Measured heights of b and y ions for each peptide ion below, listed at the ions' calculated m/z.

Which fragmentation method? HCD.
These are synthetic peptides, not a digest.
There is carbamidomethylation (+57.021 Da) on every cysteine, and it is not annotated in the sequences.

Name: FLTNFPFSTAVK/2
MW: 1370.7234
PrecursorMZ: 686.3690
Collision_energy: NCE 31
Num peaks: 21
147.113 6 y1
246.181 3 y2
261.160 32 b2
317.218 4 y3
362.207 7 b3
375.213 5 y7(2+)
418.266 6 y4
448.747 5 y8(2+)
476.250 6 b4
505.298 9 y5
556.293 1 y10(2+)
612.835 1 y11(2+)
623.319 6 b5
652.366 8 y6
720.372 1 b6
749.419 100 y7
867.440 1 b7
896.488 27 y8
1010.531 20 y9
1111.578 43 y10
1224.662 2 y11

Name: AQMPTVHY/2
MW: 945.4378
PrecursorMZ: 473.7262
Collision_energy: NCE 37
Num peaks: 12
182.081 9 y1
200.103 82 b2
308.658 8 y5(2+)
319.140 100 y2
331.143 3 b3
374.178 1 y6(2+)
418.208 12 y3
428.196 1 b4
519.256 7 y4
529.244 4 b5
616.309 31 y5
747.349 8 y6

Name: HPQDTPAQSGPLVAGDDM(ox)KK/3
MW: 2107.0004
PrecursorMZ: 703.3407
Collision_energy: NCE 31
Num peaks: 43
147.113 3 y1
235.119 23 b2
275.208 4 y2
290.130 2 b5(2+)
338.656 16 b6(2+)
363.178 1 b3
374.175 15 b7(2+)
390.681 7 y7(2+)
422.243 10 y3
438.204 14 b8(2+)
440.216 9 y8(2+)
478.204 5 b4
481.720 7 b9(2+)
496.758 1 y9(2+)
510.231 11 b10(2+)
537.270 10 y4
545.284 38 y10(2+)
558.757 23 b11(2+)
573.795 17 y11(2+)
579.252 35 b5
615.299 9 b12(2+)
617.311 10 y12(2+)
652.297 6 y5
664.833 4 b13(2+)
681.340 3 y13(2+)
700.352 1 b14(2+)
709.319 57 y6
747.342 32 b7
765.385 7 y15(2+)
780.356 100 y7
815.909 3 y16(2+)
873.422 3 y17(2+)
875.401 22 b8
879.424 49 y8
937.452 3 y18(2+)
962.433 13 b9
985.978 4 y19(2+)
992.508 11 y9
1019.454 59 b10
1089.561 23 y10
1146.582 11 y11
1229.591 7 b12
1233.614 11 y12

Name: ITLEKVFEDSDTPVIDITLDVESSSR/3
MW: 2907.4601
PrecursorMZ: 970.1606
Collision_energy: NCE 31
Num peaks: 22
175.119 55 y1
215.139 40 b2
436.215 31 y4
565.258 41 y5
639.317 24 b11(2+)
664.326 42 y6
684.429 23 b6
689.840 20 b12(2+)
738.367 15 b13(2+)
765.904 15 y14(2+)
779.353 80 y7
831.497 16 b7
892.437 65 y8
958.499 14 b17(2+)
960.540 17 b8
993.485 100 y9
1106.569 43 y10
1221.596 66 y11
1277.626 29 b11
1334.680 62 y12
1378.674 40 b12
1530.801 25 y14

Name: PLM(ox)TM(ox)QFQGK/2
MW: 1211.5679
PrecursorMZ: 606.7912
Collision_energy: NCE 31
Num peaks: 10
147.113 95 y1
204.134 100 y2
211.144 99 b2
358.180 44 b3
479.261 30 y4
558.265 32 y9(2+)
734.321 23 b6
855.403 57 y7
1002.438 91 y8
1115.522 30 y9

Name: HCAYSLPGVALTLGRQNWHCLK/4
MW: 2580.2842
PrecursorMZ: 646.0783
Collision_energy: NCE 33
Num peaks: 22
147.113 62 y1
298.097 19 b2
420.228 19 y3
429.208 25 y6(2+)
493.232 13 b9(2+)
493.237 13 y7(2+)
509.273 16 y12(3+)
557.286 18 y4
599.799 19 y9(2+)
617.333 62 y16(3+)
619.229 38 b5
656.341 26 y10(2+)
706.864 57 y11(2+)
732.313 73 b6
763.406 69 y12(2+)
798.919 100 b15(2+)
798.925 100 y13(2+)
848.459 40 y14(2+)
876.970 58 y15(2+)
919.970 12 b17(2+)
925.496 58 y16(2+)
1198.590 11 y9

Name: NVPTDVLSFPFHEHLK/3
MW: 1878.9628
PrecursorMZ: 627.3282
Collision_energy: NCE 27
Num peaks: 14
147.113 4 y1
214.119 16 b2
260.197 1 y2
454.243 6 y7(2+)
526.298 5 y4
663.357 2 y5
677.369 2 y11(2+)
734.883 8 y12(2+)
785.407 10 y13(2+)
833.933 100 y14(2+)
907.478 15 y7
1054.547 5 y8
1141.579 10 y9
1254.663 6 y10

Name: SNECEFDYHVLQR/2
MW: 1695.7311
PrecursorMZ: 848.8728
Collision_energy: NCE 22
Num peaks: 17
175.119 28 y1
303.178 20 y2
331.125 24 b3
416.262 70 y3
515.330 63 y4
652.389 22 y5
683.814 100 y10(2+)
748.335 76 y11(2+)
815.452 33 y6
882.293 25 b7
930.479 64 y7
1045.357 20 b8
1077.548 60 y8
1206.590 25 y9
1281.484 62 b10
1394.568 28 b11
1522.627 30 b12

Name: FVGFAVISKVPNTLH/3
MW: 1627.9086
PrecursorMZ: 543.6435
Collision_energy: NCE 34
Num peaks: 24
156.077 84 y1
247.144 33 b2
269.161 13 y2
291.156 3 y5(2+)
304.166 17 b3
370.208 8 y3
404.737 3 y7(2+)
448.253 7 y8(2+)
484.251 5 y4
504.795 9 y9(2+)
522.271 3 b5
554.330 11 y10(2+)
581.304 100 y5
589.848 8 y11(2+)
621.340 2 b6
663.382 4 y12(2+)
680.373 22 y6
691.893 21 y13(2+)
741.427 6 y14(2+)
808.468 13 y7
895.500 43 y8
1008.584 29 y9
1107.652 5 y10
1178.689 3 y11